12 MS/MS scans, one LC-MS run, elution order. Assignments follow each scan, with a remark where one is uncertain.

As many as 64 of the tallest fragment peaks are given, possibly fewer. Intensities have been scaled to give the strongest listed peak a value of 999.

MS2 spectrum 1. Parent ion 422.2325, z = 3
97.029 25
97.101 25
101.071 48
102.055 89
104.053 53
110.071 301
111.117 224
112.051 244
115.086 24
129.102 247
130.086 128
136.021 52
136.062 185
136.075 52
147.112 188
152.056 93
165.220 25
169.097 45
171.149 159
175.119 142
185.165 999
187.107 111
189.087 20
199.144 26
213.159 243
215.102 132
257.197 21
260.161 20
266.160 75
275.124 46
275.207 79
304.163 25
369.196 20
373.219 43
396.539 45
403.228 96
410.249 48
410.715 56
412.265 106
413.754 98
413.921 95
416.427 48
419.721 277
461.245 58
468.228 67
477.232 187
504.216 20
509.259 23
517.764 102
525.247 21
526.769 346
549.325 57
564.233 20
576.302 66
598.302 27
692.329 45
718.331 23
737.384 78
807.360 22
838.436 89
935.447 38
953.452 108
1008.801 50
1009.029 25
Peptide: LVVDTGMHHKK
Confidence: 0.99
Precursor error: -0.1 ppm
Share of listed intensity explained: 67%
Bonds covered: 9 of 10
Protein match: Conserved hypothetical cytosolic protein (CCNA_01139, A0A0H3C6K4)
Position in protein: 502-512
Protein's organism: Caulobacter vibrioides
Precursor neutral mass: 1263.676 Da
Stretches of unproven order: G6-M7
Assigned peaks: a2 = 185.165; y9++ = 526.769; imm. H = 110.071; y7++ = 419.721; y1-H2O = 129.102; b2 = 213.159; y1 = 147.112; y8++ = 477.232; int VV-CO = 171.149; int VD = 215.102; y1-NH3 = 130.086; int VD-CO = 187.107; y8 = 953.452; y3 = 412.265; y9-H2O++ = 517.764; y7 = 838.436; y2 = 275.207; y6 = 737.384; int HK = 266.160; y8-H2O++ = 468.228; y10++ = 576.302; y4 = 549.325; y7-H2O++ = 410.715; imm. M = 104.053; int HH = 275.124; y8-H2O = 935.447; int VV = 199.144; y2-H2O = 257.197; y6++ = 369.196

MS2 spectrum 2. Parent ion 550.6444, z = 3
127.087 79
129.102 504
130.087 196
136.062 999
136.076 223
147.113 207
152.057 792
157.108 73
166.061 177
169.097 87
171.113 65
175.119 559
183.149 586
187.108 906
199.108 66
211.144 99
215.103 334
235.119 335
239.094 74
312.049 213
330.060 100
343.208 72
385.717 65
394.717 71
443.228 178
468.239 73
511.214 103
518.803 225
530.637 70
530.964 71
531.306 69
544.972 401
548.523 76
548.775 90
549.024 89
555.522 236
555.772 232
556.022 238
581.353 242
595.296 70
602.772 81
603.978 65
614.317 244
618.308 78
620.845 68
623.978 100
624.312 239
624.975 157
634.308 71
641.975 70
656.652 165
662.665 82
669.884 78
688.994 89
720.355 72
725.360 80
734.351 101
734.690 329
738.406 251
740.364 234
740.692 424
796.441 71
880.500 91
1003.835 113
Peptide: RATVADRDAIVAVHR
Confidence: 0.90
Precursor error: -0.5 ppm
Share of listed intensity explained: 19%
Bonds covered: 6 of 14
Protein match: RimI-like acetyltransferase (CCNA_01681, A0A0H3C8J2)
Position in protein: 7-21
Protein's organism: Caulobacter vibrioides
Precursor neutral mass: 1648.911 Da
Stretches of unproven order: R1-D6, A9-I10, V11-V13
Assigned peaks: y1 = 175.119; parent-NH3+++ = 544.972; b14++ = 738.406; b6 = 614.317; y5 = 581.353; y9++ = 518.803; b8++ = 443.228; y8 = 880.500; b13++ = 669.884; y1-H2O = 157.108; b7++ = 385.717

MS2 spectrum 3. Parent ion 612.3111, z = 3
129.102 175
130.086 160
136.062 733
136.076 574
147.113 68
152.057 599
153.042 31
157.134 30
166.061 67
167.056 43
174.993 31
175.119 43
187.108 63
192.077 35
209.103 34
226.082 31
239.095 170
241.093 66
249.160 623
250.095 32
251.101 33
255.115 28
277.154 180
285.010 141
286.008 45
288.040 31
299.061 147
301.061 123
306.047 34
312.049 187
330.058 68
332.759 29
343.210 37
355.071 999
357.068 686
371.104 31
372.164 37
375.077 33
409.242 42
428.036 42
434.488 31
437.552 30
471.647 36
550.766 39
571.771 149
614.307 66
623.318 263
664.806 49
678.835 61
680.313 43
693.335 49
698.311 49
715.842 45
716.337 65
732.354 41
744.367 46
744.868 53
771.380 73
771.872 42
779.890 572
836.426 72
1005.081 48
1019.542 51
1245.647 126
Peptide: YLANQPEHELERAHK
Confidence: 0.90
Precursor error: -0.4 ppm
Share of listed intensity explained: 37%
Bonds covered: 6 of 14
Protein match: Very-long-chain acyl-CoA synthetase (CCNA_02384, A0A0H3CAI6)
Position in protein: 296-310
Protein's organism: Caulobacter vibrioides
Precursor neutral mass: 1833.911 Da
Stretches of unproven order: N4-Q5, P6-E7, H8-H14
Assigned peaks: a2 = 249.160; imm. Y = 136.076; y13++ = 779.890; y10++ = 623.318; b2 = 277.154; y1-H2O = 129.102; y1-NH3 = 130.086; y10 = 1245.647; y13-NH3++ = 771.380; y14++ = 836.426; y1 = 147.113; y10-H2O++ = 614.307; y11-NH3++ = 678.835; y12++ 13C = 744.868; y8 = 1019.542; y12++ = 744.367; b12-NH3++ = 732.354

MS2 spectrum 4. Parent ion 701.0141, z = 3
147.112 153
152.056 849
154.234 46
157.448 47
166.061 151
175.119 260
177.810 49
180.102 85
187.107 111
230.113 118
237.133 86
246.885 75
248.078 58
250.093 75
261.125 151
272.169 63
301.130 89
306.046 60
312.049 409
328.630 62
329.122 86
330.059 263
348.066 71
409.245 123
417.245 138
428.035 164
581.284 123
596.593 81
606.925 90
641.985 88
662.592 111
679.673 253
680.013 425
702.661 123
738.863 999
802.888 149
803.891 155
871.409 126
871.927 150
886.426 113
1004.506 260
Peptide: IM(ox)VHQPSGGFRGQASDIER
Confidence: 0.90
Precursor error: +1.6 ppm
Share of listed intensity explained: 37%
Bonds covered: 6 of 18
Protein match: ATP-dependent Clp protease proteolytic subunit (clpP, B8GX16)
Position in protein: 128-146
Protein's organism: Caulobacter vibrioides
Precursor neutral mass: 2100.020 Da
Stretches of unproven order: I1-M2, P6-D16, I17-E18
Assigned peaks: y14++ = 738.863; parent-CH4SO+++ 13C = 680.013; y1 = 175.119; parent-CH4SO+++ = 679.673; b2 = 261.125; y15++ = 802.888; y3 = 417.245; y16++ = 871.409; y10-NH3++ = 581.284

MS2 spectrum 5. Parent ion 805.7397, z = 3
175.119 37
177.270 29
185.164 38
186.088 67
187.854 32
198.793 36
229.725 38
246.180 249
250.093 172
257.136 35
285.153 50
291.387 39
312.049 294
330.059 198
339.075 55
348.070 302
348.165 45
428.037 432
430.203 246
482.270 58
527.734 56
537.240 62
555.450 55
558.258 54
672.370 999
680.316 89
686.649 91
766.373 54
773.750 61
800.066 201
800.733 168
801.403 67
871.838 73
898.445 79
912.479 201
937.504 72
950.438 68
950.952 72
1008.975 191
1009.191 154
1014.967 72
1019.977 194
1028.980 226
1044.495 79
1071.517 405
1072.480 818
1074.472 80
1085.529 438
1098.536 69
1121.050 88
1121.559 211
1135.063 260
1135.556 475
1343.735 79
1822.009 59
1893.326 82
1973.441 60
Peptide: SRADQHFTEPPPRYSEASLVK
Confidence: 0.90
Precursor error: -0.2 ppm
Share of listed intensity explained: 48%
Bonds covered: 7 of 20
Protein match: DNA topoisomerase 1 (topA, A0A0H3CA12)
Position in protein: 452-472
Protein's organism: Caulobacter vibrioides
Precursor neutral mass: 2414.197 Da
Stretches of unproven order: S1-D4, F7-E9, P10-S18
Assigned peaks: y12++ = 672.370; b9 = 1072.480; b20++ 13C = 1135.556; b19++ = 1085.529; b20++ = 1135.063; y2 = 246.180; b4 = 430.203; b18++ = 1028.980; parent-NH3+++ = 800.066; b18-H2O++ = 1019.977; y12 = 1343.735; b9-H2O++ = 527.734; b5 = 558.258; b6++ = 348.165

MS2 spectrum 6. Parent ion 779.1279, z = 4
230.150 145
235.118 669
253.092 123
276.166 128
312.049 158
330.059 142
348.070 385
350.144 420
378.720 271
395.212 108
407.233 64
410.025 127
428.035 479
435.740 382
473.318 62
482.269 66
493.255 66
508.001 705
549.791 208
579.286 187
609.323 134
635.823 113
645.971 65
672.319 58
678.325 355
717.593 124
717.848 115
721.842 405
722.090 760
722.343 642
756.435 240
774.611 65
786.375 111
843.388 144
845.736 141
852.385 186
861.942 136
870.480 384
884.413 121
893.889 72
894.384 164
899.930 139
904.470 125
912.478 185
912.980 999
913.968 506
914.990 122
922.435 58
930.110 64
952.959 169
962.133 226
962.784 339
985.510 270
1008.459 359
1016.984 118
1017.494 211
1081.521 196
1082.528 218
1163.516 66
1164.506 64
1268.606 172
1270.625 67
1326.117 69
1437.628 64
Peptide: TKPHDPLYEPHLDGQDGDLDGGPGERVAK
Confidence: 0.98
Precursor error: -0.8 ppm
Share of listed intensity explained: 50%
Bonds covered: 14 of 28
Protein match: Pseudouridine synthase (CCNA_00230, A0A0H3C6A3)
Position in protein: 2-30
Protein's organism: Caulobacter vibrioides
Precursor neutral mass: 3112.482 Da
Stretches of unproven order: T1-K2, P3-D5, P6-L7, Y8-E9, D13-D16, G17-D18, P23-E25, R26-K29
Assigned peaks: y27++++ 13C = 722.090; y27++++ 13C2 = 722.343; int PHD = 350.144; y27++++ = 721.842; y9 = 870.480; y9++ = 435.740; b18++ = 1008.459; y20+++ = 678.325; y7++ = 378.720; y10 = 985.510; y7 = 756.435; y27+++ = 962.133; b9 13C = 1082.528; y20++ 13C = 1017.494; y11++ = 549.791; b9 = 1081.521; b5 = 579.286; b2 = 230.150; y17++ = 843.388; y24+++ = 845.736; y18++ = 899.930; y20++ = 1016.984; y13++ = 635.823; b7++ = 395.212; y13 = 1270.625; y10++ = 493.255; parent-H2O++++ = 774.611; y19+++ = 645.971; y8++ = 407.233; y4 = 473.318; b16++ = 922.435

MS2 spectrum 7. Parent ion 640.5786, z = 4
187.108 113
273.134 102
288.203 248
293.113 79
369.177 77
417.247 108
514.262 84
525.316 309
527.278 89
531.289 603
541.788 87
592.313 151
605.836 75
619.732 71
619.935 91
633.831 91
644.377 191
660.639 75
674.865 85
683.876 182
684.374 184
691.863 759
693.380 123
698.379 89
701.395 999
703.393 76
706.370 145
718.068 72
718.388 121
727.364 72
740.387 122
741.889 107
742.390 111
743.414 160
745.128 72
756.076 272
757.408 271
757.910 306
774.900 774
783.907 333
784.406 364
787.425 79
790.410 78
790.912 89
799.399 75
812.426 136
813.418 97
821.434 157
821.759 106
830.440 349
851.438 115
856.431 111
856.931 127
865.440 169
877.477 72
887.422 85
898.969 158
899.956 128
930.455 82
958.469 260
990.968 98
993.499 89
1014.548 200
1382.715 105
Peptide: LDELLHRHPVGDPSYEGLNEIR
Confidence: 0.99
Precursor error: -1.0 ppm
Share of listed intensity explained: 59%
Bonds covered: 12 of 21
Protein match: histidine kinase (cckA, A0A0H3C8Q4)
Position in protein: 335-356
Protein's organism: Caulobacter vibrioides
Precursor neutral mass: 2558.285 Da
Stretches of unproven order: L1-R7, P9-V10, G11-D12, I21-R22
Assigned peaks: y6 = 701.395; b14-H2O++ = 774.900; b12++ = 691.863; y4 = 531.289; b14++ 13C = 784.406; y7 = 830.440; b14++ = 783.907; b17++ = 958.469; y2 = 288.203; b8 = 1014.548; y5 = 644.377; y6-NH3 = 684.374; b15++ = 865.440; y7-H2O = 812.426; b15-NH3++ = 856.931; b13++ = 740.387; b15-H2O++ = 856.431; y3 = 417.247; b12 = 1382.715; y7-NH3 = 813.418; y8 = 993.499; y4-NH3 = 514.262; int YE = 293.113; int PVGD = 369.177; b10++ = 605.836; b7 = 877.477

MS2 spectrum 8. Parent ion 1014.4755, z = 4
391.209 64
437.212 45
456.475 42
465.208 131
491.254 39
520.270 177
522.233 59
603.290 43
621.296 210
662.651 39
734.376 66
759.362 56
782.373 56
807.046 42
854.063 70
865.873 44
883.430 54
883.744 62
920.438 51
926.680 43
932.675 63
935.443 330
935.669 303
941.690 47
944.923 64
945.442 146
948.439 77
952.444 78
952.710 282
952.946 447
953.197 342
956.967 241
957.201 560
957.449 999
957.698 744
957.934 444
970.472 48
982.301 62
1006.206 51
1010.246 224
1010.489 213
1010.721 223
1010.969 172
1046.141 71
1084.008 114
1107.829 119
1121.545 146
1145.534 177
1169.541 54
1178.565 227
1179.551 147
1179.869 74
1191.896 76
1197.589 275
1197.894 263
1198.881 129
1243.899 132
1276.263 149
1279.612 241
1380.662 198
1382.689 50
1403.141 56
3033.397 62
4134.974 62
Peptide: TEPHGVIWANQFDNTANRDAHYHTTGPEIFDQTSGK
Confidence: 0.90
Precursor error: +2.4 ppm
Share of listed intensity explained: 24%
Bonds covered: 14 of 35
Protein match: Cysteine synthase (CCNA_01493, A0A0H3C9I7)
Position in protein: 141-176
Protein's organism: Caulobacter vibrioides
Precursor neutral mass: 4053.873 Da
Stretches of unproven order: T1-H4, W8-F12, N14-N17, R18-D19, A20-Y22, H23-T24, P27-I29, F30-D31, Q32-K36
Assigned peaks: y12 = 1279.612; y11 = 1178.565; b6 = 621.296; b12 = 1380.662; y5 = 520.270; y30+++ = 1145.534; b21-NH3++ = 1179.551; y10 = 1121.545; b4 = 465.208; y29+++ = 1107.829; b19++ = 1084.008; b17++ = 948.439; y23+++ = 854.063; b7 = 734.376; int PHGV = 391.209; b5 = 522.233; y25-NH3++ = 1403.141; y7 = 782.373; y14++ = 759.362; a4 = 437.212; b6-H2O = 603.290

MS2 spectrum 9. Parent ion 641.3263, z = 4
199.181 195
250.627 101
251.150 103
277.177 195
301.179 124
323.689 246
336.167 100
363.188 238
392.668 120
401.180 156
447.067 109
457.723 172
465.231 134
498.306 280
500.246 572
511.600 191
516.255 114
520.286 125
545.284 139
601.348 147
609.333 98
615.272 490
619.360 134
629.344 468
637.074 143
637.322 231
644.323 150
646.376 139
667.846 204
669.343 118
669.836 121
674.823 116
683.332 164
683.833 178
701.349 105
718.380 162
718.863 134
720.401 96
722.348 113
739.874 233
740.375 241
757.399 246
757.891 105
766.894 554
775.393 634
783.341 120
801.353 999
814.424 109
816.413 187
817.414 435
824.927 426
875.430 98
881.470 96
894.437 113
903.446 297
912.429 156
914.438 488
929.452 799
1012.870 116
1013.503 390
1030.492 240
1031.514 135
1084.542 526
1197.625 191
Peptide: LLRDMQGDTPTHLAVIWDHSEK
Confidence: 0.99
Precursor error: +2.5 ppm
Share of listed intensity explained: 84%
Bonds covered: 15 of 21
Protein match: DNA polymerase I (polA, A0A0H3CCK5)
Position in protein: 65-86
Protein's organism: Caulobacter vibrioides
Precursor neutral mass: 2561.276 Da
Stretches of unproven order: L1-D4, P10-T11, S20-K22
Assigned peaks: y6 = 801.353; b8 = 929.452; b14++ = 775.393; y4 = 500.246; y13++ = 766.894; y9 = 1084.542; y5 = 615.272; y7 = 914.438; b5 = 629.344; y14++ = 817.414; b15++ = 824.927; y8 = 1013.503; y16++ = 903.446; b4 = 498.306; b6 = 757.399; b6-NH3 = 740.375; b9 = 1030.492; y3 = 363.188; b13++ = 739.874; parent-NH3++++ 13C = 637.322; y11++ = 667.846; a2 = 199.181; y10 = 1197.625; y13+++ = 511.600; b15-NH3++ = 816.413; b12++ 13C = 683.833; y7++ = 457.723; b12++ = 683.332; y6++ = 401.180; b8-NH3 = 912.429; a5 = 601.348; parent-NH3++++ = 637.074; y14+++ = 545.284; b8++ = 465.231; int PTHLAV = 619.360; int PTHLA = 520.286; y6-H2O = 783.341; y6-NH3++ = 392.668; b12-NH3++ = 674.823; y16-H2O++ = 894.437; b7 = 814.424; y13-H2O++ = 757.891; int HL = 251.150; y4++ = 250.627; int PTH = 336.167; b16++ = 881.470

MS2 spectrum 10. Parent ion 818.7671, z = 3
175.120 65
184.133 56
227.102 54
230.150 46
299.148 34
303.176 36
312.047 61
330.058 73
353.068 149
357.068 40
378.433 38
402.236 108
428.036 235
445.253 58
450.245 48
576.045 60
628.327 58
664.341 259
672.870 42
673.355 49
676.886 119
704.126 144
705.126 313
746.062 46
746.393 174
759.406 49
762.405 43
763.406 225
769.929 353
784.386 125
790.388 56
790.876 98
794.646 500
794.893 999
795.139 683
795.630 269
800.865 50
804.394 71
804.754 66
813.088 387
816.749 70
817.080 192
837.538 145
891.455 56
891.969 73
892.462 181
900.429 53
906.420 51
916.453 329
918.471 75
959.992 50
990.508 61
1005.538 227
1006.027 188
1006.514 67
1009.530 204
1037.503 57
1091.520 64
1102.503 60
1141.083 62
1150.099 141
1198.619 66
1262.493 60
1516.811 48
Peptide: RLANVLGLPFRDADNEVEAAAGR
Confidence: 0.90
Precursor error: +0.8 ppm
Share of listed intensity explained: 24%
Bonds covered: 7 of 22
Protein match: Shikimate kinase (aroK, B8H331)
Position in protein: 50-72
Protein's organism: Caulobacter vibrioides
Precursor neutral mass: 2453.279 Da
Stretches of unproven order: R1-L8, P9-D12, A13-D14, N15-E16, V17-E18, A21-G22
Assigned peaks: parent-NH3+++ = 813.088; b14++ = 769.929; y9 = 916.453; b18++ = 1005.538; b8 = 837.538; y8-H2O = 784.386; b12++ = 676.886; y1 = 175.120; y22-NH3++ = 1141.083; y11 = 1102.503; y5 = 445.253; b16++ = 891.455; y15-NH3++ = 800.865; y7 = 673.355; y3 = 303.176

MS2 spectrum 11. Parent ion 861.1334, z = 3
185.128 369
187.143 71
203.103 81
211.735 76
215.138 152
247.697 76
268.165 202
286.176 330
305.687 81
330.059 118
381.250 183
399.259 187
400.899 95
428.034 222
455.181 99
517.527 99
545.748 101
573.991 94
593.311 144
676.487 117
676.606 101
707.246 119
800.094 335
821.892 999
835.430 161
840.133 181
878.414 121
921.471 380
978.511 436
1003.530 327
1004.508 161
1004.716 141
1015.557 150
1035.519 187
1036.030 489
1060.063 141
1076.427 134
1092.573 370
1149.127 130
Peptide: AITLIDLATHTSGLPRLPTNMAM(ox)K
Confidence: 0.45
Runners-up: AITLIDLATHTSGLPRLPTNM(ox)AMK, probability 0.45
Too few site-determining ions to place the modification firmly.
Protein match: Beta-lactamase family protein (CCNA_03603, A0A0H3CDJ1)
Position in protein: 139-162
Protein's organism: Caulobacter vibrioides
Precursor neutral mass: 2580.378 Da
Assigned peaks, assuming the first: b2 = 185.128; b3 = 286.176; y19-CH4SO++ = 1003.530; b3-H2O = 268.165; b4 = 399.259; y19++ = 1035.519; b4-H2O = 381.250; y15++ = 835.430

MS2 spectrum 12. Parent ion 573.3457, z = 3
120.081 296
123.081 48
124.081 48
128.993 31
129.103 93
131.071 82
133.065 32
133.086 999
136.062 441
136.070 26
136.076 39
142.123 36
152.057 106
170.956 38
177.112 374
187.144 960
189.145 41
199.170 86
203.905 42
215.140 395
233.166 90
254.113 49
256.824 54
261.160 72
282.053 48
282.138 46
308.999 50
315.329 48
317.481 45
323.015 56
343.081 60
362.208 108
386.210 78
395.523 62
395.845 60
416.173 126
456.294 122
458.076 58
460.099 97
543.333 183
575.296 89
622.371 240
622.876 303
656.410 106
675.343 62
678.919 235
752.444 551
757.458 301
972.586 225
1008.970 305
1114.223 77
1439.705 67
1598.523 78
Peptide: TLFLGTLSKTLSPALR
Confidence: 0.99
Precursor error: +0.9 ppm
Share of listed intensity explained: 48%
Bonds covered: 7 of 15
Protein match: Aminotransferase class I family protein (CCNA_02244, A0A0H3C9C3)
Position in protein: 258-273
Protein's organism: Caulobacter vibrioides
Precursor neutral mass: 1717.015 Da
Stretches of unproven order: T1-L2, G5-L7, S8-K9, L11-S12, P13-R16
Assigned peaks: a2 = 187.144; y14++ = 752.444; b2 = 215.140; y12++ 13C = 622.876; y7 = 757.458; imm. F = 120.081; y12++ = 622.371; y13++ = 678.919; y9 = 972.586; y4 = 456.294; b3 = 362.208; y6 = 656.410; int LF-CO = 233.166; int LF = 261.160

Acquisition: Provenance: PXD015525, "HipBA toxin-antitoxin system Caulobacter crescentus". Origin (species): Caulobacter vibrioides NA1000. Sample conditions: strain: NA1000; material: cells; genotype: wild type; time: exponential phase; medium: PYE; extract: SCX fraction, IMAC phosphopeptide enrichment. The digest was prepared with trypsin. Mass spectrometer: Q Exactive. Fragmentation method: HCD.